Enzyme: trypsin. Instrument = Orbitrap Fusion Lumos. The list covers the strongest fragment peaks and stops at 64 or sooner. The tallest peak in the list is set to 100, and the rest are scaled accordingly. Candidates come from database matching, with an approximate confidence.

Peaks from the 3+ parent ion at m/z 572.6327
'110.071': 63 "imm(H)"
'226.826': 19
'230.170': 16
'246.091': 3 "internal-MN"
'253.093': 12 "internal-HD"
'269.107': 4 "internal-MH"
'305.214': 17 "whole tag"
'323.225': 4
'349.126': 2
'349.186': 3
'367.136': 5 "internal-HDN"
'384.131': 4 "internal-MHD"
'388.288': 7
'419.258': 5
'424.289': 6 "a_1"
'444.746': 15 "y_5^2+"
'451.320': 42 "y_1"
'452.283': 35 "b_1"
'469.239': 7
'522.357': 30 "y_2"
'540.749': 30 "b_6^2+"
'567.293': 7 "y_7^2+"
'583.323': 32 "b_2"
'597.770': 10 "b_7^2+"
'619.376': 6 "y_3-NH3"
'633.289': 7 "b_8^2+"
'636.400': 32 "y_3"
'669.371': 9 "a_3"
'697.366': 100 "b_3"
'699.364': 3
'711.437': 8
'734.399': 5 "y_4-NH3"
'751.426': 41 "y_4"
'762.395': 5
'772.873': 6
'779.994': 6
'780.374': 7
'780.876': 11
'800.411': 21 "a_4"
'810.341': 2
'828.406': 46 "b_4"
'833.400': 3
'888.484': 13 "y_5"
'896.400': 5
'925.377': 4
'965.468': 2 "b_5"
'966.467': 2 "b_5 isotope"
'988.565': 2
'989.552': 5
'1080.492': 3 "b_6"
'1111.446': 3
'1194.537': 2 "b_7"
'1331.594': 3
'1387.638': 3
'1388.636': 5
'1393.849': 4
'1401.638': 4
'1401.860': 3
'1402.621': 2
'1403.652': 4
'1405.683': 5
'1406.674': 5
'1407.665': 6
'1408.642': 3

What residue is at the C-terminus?
Lysine (K)

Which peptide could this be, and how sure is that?
[TMTpro]-FMNMHDNAK[TMTpro]
Estimated confidence: 99%
Also possible: none

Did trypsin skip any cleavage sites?
Count: 0.

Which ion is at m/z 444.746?
The ion y_5^2+ gives the peak at m/z 444.746; it corresponds to the last 5 residues (HDNAK), charge 2+.

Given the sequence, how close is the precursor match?
Theoretical m/z 572.6333; mass error -1.0 ppm.

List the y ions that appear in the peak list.
y1, y2, y3, y4, y5 and y7.